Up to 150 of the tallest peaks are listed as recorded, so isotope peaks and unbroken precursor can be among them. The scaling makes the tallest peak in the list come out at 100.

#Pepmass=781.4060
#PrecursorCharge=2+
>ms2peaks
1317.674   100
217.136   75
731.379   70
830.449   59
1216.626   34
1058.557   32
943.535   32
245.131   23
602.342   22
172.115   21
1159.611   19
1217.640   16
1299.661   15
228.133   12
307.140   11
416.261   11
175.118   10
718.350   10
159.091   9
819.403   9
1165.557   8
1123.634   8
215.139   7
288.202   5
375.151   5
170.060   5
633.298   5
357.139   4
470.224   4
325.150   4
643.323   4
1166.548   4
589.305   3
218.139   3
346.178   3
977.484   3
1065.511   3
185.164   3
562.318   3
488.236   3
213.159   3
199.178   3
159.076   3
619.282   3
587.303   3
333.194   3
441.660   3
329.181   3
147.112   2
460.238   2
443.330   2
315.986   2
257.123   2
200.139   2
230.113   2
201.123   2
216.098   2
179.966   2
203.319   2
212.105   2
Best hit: MITGTDLVEWQLR
Probability correct: 99%
Modified residues: none
Molecular formula: C69H112N18O21S
Monoisotopic mass: 1560.7970 Da
Explained intensity: 75%
Bonds covered: 11 of 12
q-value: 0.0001
From protein: Methylcrotonoyl-CoA carboxylase subunit alpha, mitochondrial (MCCC1, Q96RQ3)
Residues: 349-361
Organism: Homo sapiens
Observed mass: 1560.797 Da
Residues whose order the peaks leave open: M1-I2
Annotation: y11 (1317.67) | a2 (217.14) | y5 (731.38) | y6 (830.45) | y10 (1216.63) | y8 (1058.56) | y7 (943.54) | b2 (245.13) | y4 (602.34) | y9 (1159.61) | y11-H2O (1299.66) | y3 (416.26) | y1 (175.12) | W immonium (159.09) | int(IT) (215.14) | y2 (288.20) | int(TGTD) (375.15) | a2 M+1 (218.14) | b3 (346.18) | int(LV-CO) (185.16) | int(LV) (213.16) | int(TG) (159.08)

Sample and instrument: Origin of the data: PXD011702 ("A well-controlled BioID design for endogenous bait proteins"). organism=Homo sapiens. Conditions of this sample: strain: HCT116; material: cells; treatment: doxorubicin and biotin; dose: doxorubicin 1 µM; biotin 50 µM; time: 24 h; medium: McCoy's 5A with dialyzed FBS; extract: streptavidin enrichment of biotinylated proteins. The peptides come from proteins digested with trypsin. The instrument used was Q Exactive. Note that fragments of known charge are reported as if singly charged.